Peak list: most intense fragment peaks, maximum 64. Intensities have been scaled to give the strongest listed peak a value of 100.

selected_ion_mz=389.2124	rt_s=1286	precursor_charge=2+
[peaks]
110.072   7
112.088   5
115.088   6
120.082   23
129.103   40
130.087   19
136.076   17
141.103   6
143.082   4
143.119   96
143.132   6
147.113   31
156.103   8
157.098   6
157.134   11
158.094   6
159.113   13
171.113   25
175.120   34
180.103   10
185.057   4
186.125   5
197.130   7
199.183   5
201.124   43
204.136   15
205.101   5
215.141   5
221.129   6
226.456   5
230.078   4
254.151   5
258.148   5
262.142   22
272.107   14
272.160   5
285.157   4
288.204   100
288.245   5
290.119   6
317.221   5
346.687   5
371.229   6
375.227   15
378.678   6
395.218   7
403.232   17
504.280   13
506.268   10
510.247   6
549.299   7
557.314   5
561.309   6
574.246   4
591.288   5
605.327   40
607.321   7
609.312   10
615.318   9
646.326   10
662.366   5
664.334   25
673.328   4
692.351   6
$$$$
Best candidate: LGTMLDK, almost certain
Modified residues: none | Formula: C33H60N8O11S | Precursor mass error: +0.0 ppm | Bond coverage: 6 of 6 | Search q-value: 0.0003 | Neutral mass: 776.410 Da | Stretches of unproven order: none
Assignments:
| m/z | ion |
|---|---|
| 129.10 | y1-H2O |
| 130.09 | y1-NH3 |
| 143.12 | a2 |
| 147.11 | y1 |
| 171.11 | b2 |
| 254.15 | b3-H2O |
| 262.14 | y2 |
| 272.11 | int GTM-H2O |
| 272.16 | b3 |
| 290.12 | int GTM |
| 375.23 | y3 |
| 506.27 | y4 |
| 607.32 | y5 |
| 646.33 | y6-H2O |
| 664.33 | y6 |

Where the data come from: The proteins underwent trypsin digestion. The spectra were recorded with HCD fragmentation.